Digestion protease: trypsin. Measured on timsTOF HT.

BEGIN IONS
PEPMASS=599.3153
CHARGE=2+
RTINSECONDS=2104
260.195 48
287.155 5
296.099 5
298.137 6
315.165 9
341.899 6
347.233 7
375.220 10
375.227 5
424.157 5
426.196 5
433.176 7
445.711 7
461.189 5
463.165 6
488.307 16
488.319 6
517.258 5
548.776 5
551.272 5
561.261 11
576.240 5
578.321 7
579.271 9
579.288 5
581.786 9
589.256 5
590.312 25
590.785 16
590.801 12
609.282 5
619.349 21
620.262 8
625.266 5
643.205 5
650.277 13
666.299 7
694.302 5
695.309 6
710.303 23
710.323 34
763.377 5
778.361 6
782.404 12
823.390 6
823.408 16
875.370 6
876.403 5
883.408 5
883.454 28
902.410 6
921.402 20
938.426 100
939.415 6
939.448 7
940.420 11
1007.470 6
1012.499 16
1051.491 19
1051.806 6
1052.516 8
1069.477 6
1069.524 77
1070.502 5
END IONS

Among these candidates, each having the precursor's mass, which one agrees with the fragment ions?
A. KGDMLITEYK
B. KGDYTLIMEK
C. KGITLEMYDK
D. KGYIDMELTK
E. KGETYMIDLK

Final answer: E, KGETYMIDLK. Matching the b and y ions to the spectrum gives 2 for A, 2 for B, 2 for C, 2 for D and 13 for E.

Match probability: 99%
Ion assignments: 938.426 is b8, 1069.524 is y9, 260.195 is y2, 710.323 is b6, 883.454 is y7, 590.312 is precursor-H2O++, 619.349 is y5, 921.402 is b8-NH3, 823.408 is b7, 1012.499 is y8, 488.307 is y4, 590.801 is precursor-NH3++, 782.404 is y6, 561.261 is b5-H2O, 579.271 is b5, 315.165 is b3, 1052.516 is y9-NH3, 298.137 is b3-NH3, 375.227 is y3, 517.258 is b9-H2O++